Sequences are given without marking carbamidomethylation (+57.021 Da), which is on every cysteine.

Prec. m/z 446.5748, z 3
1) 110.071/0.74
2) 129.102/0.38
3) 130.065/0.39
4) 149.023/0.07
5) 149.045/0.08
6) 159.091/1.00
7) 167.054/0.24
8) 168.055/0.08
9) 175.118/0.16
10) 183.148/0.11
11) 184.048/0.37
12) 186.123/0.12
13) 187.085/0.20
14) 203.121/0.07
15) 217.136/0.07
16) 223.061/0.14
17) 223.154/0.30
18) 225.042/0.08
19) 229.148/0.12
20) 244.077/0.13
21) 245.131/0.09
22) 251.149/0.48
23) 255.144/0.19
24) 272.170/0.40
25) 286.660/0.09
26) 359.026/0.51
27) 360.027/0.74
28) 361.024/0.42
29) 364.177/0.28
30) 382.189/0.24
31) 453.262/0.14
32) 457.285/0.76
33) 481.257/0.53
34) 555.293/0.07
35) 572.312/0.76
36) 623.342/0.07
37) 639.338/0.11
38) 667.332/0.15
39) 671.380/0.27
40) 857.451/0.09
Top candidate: HLMVWVN(+0.98)GKPR
Probability: 99%
PTMs: deamidation on N7
Chemical formula: C61H96N18O14S
Precursor error: -3.6 ppm
Source protein: Putative 2,3-bisphosphoglycerate-independent phosphoglycerate mutase (apgM, A0A0K2GIS0)
Protein's organism: Nitrospira moscoviensis
Neutral mass: 1336.703 Da
Residues whose order the peaks leave open: H1-L2, G8-K9
Peak annotations:
y1: 175.118
y2: 272.170
y4: 457.285
y4^2+: 229.148
y5: 572.312
y5^2+: 286.660
y6: 671.380
y7: 857.451
b2: 251.149
b3: 382.189
b4: 481.257
b5: 667.332
y2-NH3: 255.144
b3-H2O: 364.177
a2: 223.154
a4: 453.262
a5: 639.338
int GK: 186.123
int LM-CO: 217.136
int LM: 245.131
imm H: 110.071
imm W: 159.091

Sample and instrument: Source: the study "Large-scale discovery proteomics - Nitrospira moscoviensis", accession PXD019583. Sample source (organism): Nitrospira moscoviensis. Sample details: run type: fraction series; strain: M-1; genome: NZ_CP011801.1; material: cells; medium: NOB mineral salts medium with nitrite; setting: membrane bioreactor, steady state; extract: soluble protein fraction, high pH reversed-phase fractionated; fraction: high pH fraction 6. For digestion, trypsin was used. Data were collected on Q Exactive.